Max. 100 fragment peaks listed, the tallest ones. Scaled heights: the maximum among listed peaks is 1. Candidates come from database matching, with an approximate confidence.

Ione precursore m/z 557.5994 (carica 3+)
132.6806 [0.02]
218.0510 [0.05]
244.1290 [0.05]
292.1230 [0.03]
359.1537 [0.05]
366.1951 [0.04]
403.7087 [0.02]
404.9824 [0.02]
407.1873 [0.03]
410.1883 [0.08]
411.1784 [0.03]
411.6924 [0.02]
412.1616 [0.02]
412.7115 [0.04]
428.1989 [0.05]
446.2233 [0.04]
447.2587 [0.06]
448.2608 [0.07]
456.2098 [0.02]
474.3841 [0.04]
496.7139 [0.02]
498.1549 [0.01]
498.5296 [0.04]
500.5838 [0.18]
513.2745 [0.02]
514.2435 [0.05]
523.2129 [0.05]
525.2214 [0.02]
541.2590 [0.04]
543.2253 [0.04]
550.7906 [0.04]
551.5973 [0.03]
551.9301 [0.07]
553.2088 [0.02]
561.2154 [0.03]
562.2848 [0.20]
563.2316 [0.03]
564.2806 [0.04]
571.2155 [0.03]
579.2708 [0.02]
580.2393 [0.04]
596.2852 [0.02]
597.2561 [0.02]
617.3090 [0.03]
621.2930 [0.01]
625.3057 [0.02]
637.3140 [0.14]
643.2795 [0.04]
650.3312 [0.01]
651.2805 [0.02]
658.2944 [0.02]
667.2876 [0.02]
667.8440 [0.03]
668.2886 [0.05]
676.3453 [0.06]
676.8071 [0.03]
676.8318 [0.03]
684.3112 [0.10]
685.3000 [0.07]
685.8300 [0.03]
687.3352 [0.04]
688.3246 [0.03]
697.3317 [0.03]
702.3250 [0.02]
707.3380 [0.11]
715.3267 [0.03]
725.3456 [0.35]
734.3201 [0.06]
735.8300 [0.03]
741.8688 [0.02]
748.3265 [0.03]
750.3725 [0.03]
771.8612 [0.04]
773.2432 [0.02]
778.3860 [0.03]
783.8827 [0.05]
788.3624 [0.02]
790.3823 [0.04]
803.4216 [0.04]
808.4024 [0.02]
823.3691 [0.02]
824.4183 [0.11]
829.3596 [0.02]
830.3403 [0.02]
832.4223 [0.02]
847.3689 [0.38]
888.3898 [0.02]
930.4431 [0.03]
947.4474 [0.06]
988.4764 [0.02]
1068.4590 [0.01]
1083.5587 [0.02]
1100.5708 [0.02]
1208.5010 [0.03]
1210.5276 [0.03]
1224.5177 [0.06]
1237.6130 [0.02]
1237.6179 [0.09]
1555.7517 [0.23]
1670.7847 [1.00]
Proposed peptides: {"DGFNHIYVYDKN[Deamidated]GK": "25%", "something else": "75%"}
Explained peaks: 359.1537 int. DKN[Deamidated], 403.7087 y7-H2O 2+, 412.7115 y7 2+, 447.2587 y4, 550.7906 y9 2+, 551.5973 precursor-H2O 3+, 551.9301 precursor-NH3 3+, 553.2088 b5-H2O, 562.2848 y5, 571.2155 b5, 667.2876 b6-NH3, 676.3453 y11 2+, 676.8071 b11 2+, 684.3112 b6, 707.3380 y6-H2O, 725.3456 y6, 734.3201 b12 2+, 778.3860 y13 2+, 824.4183 y7, 829.3596 b7-H2O, 830.3403 b7-NH3, 847.3689 b7, 1100.5708 y9, 1224.5177 b10, 1237.6179 y10, 1555.7517 y13, 1670.7847 precursor

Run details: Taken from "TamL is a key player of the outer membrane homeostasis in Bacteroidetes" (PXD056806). Sample origin: Flavobacterium johnsoniae. Sample conditions: medium: CYE medium. The peptides result from digestion with trypsin. Instrument used: timsTOF Pro.